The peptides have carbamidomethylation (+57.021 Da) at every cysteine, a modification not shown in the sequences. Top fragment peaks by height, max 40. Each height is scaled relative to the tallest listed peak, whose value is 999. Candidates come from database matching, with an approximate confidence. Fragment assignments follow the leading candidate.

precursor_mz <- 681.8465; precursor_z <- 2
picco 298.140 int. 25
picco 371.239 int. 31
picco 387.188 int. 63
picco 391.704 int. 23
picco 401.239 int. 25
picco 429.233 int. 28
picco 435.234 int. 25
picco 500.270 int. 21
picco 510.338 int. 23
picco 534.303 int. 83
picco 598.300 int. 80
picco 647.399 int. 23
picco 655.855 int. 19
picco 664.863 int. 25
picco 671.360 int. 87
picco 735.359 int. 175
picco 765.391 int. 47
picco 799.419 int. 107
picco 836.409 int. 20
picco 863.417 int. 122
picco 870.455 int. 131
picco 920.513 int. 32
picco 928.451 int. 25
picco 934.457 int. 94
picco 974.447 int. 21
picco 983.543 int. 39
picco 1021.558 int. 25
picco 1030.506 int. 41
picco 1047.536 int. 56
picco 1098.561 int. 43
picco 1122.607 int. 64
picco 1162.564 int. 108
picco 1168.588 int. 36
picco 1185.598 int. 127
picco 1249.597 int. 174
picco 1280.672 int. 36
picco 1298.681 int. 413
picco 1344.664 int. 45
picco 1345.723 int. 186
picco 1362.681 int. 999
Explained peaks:
- 435.234: y3 +LM[Oxidation]R
- 598.300: y4 +Y
- 735.359: y5 +H
- 863.417: y6 +Q
- 934.457: y7 +A
- 1047.536: y8 +L
- 1162.564: y9 +D
- 1249.597: y10 +S
- 429.233: b4
- 500.270: b5 +A
- 765.391: b7 +QH
- 928.451: b8 +Y
- 371.239: y3-CH4SO
- 534.303: y4-CH4SO
- 671.360: y5-CH4SO
- 799.419: y6-CH4SO
- 870.455: y7-CH4SO
- 983.543: y8-CH4SO
- 1030.506: y8-NH3
- 1098.561: y9-CH4SO
- 1185.598: y10-CH4SO
- 298.140: b3-H2O
- 401.239: a4
- 1362.681: precursor
- 387.188: internal-SDLA
Putative peptide: ISDLAQHYLM[Oxidation]R
Confidence: very high, 99%
Mods: oxidation on M10 | Molecular formula: C59H95N17O18S | Calculated monoisotopic mass: 1361.6762 Da | Precursor error: +1.7 ppm | Share of listed intensity explained: 74% | Bonds covered: 8 of 10 | Cleavage: one end was not made by the enzyme | Residues the ladder does not order: L9-R11

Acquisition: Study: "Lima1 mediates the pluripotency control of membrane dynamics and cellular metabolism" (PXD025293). Material from Mus musculus was analysed. Proteolysis was carried out with trypsin. Spectra from timsTOF Pro. Fragment m/z values are singly charged equivalents where a charge could be assigned, and as recorded otherwise.